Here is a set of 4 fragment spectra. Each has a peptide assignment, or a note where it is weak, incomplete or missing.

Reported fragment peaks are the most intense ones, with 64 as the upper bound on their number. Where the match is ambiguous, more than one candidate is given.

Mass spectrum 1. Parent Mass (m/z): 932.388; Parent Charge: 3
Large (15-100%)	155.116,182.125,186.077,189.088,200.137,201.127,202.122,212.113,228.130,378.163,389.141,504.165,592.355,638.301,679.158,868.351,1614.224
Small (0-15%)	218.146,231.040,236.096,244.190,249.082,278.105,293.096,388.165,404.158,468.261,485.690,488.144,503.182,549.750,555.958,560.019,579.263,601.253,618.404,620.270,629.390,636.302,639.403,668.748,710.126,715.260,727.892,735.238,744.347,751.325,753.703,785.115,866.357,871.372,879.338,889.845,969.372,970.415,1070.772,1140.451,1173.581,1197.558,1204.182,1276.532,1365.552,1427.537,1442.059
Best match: NIC[Carbamidomethyl]DISC[Carbamidomethyl]DKFLDDDLTDDM[Oxidation]IC[Carbamidomethyl]AK with an M+2 precursor (fairly high, 90%)
Chemical formula: C113H181N29O45S4 | Order not shown by the fragments: N1-I2, I5-L11, D14-L15, M19-I20, A22-K23
Ion assignments:
- a2, 200.137
- y2-NH3, 201.127
- y2, 218.146
- b2, 228.130
- y3, 378.163
- b3, 388.165
- internal-IC[Carbamidomethyl]D, 389.141
- internal-C[Carbamidomethyl]DK, 404.158
- b4, 503.182
- y5, 638.301
- y7, 868.351
- y8, 969.372
- y10, 1197.558
- y12, 1427.537

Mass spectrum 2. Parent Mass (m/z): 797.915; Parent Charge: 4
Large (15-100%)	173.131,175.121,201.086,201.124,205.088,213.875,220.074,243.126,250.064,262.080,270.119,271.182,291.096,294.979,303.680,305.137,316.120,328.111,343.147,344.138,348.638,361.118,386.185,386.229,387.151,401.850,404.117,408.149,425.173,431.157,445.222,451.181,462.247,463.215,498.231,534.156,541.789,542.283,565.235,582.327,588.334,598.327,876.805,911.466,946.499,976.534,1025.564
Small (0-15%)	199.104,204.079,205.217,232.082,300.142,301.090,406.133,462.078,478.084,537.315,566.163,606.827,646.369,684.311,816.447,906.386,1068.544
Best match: LSC[Carbamidomethyl]AEDYLSVVLNRLC[Carbamidomethyl]VLHEKTPVSER with an M+1 precursor (low, 55%); or LSC[Carbamidomethyl]AEDYLSVVLN[Deamidated]RLC[Carbamidomethyl]VLHEKTPVSER (very low, 5%); or something unlisted (low, 40%)
Ion assignments for the first candidate:
- a2, 173.131
- y1, 175.121
- b2, 201.124
- internal-AED, 316.120
- b3-H2O, 343.147
- internal-C[Carbamidomethyl]AE, 361.118
- y9^2+, 541.789
- y9^2+ 13C, 542.283
- y10^2+, 598.327
- y7, 816.447
- y17^2+, 1025.564

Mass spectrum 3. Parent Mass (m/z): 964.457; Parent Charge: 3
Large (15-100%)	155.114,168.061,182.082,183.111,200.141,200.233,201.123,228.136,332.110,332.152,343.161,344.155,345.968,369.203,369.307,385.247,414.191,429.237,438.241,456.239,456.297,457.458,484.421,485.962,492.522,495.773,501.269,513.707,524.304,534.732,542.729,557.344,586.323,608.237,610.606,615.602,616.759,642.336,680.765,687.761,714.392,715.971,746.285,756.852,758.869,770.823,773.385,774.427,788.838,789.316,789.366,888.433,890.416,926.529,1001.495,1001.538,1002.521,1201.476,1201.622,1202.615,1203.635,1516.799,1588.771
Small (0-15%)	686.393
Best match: QVAGMWHSMAMAASDISLLDSETAPLR with an M+3 precursor (fairly high, 90%)
Chemical formula: C123H198N34O40S3 | Order not shown by the fragments: Q1-V2, A3-A13, S14-I16, S17-L18, P25-R27
Ion assignments:
- a2, 200.141
- b2, 228.136
- internal-DSE, 332.110
- y3, 385.247
- internal-DISL, 429.237
- y4, 456.297
- y9^2+, 501.269
- y5, 557.344
- y6, 686.393
- y14^2+, 758.869
- y7, 773.385
- y8, 888.433
- y9, 1001.538
- y11, 1201.622
- y11 13C, 1202.615
- y11 13C2, 1203.635
- y14, 1516.799

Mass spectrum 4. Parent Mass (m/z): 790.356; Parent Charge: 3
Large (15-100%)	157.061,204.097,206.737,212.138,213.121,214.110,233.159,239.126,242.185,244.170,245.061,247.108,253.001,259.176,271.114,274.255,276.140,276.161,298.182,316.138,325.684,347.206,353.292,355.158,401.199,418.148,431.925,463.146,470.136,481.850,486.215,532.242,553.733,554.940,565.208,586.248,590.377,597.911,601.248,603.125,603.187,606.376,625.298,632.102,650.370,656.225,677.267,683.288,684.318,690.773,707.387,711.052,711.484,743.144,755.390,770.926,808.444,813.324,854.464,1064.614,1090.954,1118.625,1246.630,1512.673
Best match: LSSSENFDDYM[Oxidation]KEVGVGFATR with an M+1 precursor (medium, 75%); or LSSSEN[Deamidated]FDDYM[Oxidation]KEVGVGFATR (very low, 5%); or something unlisted (very low, 20%)
Ion assignments for the first candidate:
- y4-NH3^2+, 239.126
- y5^2+, 276.140
- y2, 276.161
- y6^2+, 325.684
- y3, 347.206
- b5-H2O, 486.215
- b6-NH3, 601.248
- y6, 650.370
- y7, 707.387

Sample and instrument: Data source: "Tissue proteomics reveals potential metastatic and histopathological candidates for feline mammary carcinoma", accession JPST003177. Proteolytic enzyme: trypsin.